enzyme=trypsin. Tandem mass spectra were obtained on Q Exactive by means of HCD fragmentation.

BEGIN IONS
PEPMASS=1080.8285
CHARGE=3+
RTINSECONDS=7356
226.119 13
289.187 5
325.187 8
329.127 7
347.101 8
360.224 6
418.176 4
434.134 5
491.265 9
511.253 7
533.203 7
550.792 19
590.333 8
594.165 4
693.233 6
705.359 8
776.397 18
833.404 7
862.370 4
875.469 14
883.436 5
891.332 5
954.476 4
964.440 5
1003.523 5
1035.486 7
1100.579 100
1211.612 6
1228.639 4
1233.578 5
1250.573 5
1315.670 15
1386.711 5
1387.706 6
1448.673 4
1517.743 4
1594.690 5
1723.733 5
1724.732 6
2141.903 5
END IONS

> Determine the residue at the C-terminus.
Residue: lysine (K).

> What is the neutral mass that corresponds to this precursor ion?
A neutral mass of 3239.464 Da follows from (m/z − 1.00728) × 3.

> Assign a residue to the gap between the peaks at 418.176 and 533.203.
The separation is 115.027, consistent with aspartate (D) at residue mass 115.027.

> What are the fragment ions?
289.187 [y3 +AAK], 360.224 [y4 +A], 491.265 [y5 +M], 590.333 [y6 +V], 705.359 [y7 +D], 776.397 [y8 +A], 875.469 [y9 +V], 1003.523 [y10 +Q], 1100.579 [y11 +P], 550.792 [y11++], 1228.639 [y12 +Q], 1315.670 [y13 +S], 1386.711 [y14 +A], 1517.743 [y15 +M], 418.176 [b4], 533.203 [b5 +D], 693.233 [b6 +C[Carbamidomethyl]], 891.332 [b8 +PT], 1594.690 [b14], 1723.733 [b15 +E], 862.370 [b15++], 1211.612 [y12-NH3], 329.127 [b3-H2O], 226.119 [int. QP], 325.187 [int. PQV], 347.101 [int. C[Carbamidomethyl]AD], 434.134 [int. SC[Carbamidomethyl]AD], 511.253 [int. PQVAD], 1387.706 [y14 M+1], 1724.732 [b15 M+1]

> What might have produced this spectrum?
VSC[Carbamidomethyl]ADC[Carbamidomethyl]PTPYSKDIEMASQPQVADVMAAAK
Confidence: 99%

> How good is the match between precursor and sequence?
The expected m/z is 1080.8275, making the error +0.9 ppm.

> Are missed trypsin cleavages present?
1 missed, following K12.

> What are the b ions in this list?
b4, b5, b6, b8, b14 and b15.

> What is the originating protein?
Pyruvate dehydrogenase E1 component subunit beta (LtaPh_2518000, A0A640KP99, Leishmania tarentolae), residues 317 to 346.